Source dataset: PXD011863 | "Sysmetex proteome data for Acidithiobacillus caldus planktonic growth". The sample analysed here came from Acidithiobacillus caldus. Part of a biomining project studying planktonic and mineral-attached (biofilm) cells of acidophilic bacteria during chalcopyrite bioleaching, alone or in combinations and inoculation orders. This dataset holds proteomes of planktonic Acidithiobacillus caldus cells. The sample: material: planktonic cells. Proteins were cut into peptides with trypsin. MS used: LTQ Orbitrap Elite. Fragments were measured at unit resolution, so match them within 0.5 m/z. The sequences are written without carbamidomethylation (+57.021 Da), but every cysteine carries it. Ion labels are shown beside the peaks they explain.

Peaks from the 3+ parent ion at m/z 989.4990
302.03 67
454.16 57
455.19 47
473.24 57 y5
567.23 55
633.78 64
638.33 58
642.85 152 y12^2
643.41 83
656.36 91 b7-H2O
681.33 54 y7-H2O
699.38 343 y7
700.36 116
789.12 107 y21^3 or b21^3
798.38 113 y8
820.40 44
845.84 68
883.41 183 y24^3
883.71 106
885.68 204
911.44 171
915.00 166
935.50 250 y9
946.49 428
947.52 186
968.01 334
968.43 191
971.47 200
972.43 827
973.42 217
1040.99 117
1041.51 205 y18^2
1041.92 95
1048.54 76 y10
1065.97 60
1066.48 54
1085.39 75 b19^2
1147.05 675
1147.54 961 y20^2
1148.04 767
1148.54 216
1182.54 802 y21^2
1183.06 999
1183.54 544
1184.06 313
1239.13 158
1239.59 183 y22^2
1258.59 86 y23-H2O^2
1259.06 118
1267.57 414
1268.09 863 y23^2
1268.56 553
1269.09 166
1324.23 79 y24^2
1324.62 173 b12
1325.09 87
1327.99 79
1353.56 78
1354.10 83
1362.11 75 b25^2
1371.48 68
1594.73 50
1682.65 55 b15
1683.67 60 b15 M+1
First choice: STMLGIAPDFYQSRDVHIHVPEGATPK - secure, 99%
Modifications: none | Chemical formula: C132H204N36O40S | Theoretical neutral mass: 2965.4756 Da | Protein match: Lon protease (lon, A0A1E7YVH2) | Location: 659-685 | Organism: Acidithiobacillus caldus | Order taken from the database: S1-M3, P8-D9, F10-Q12, S13-D15, V16-H17, P21-E22, G23-T25, P26-K27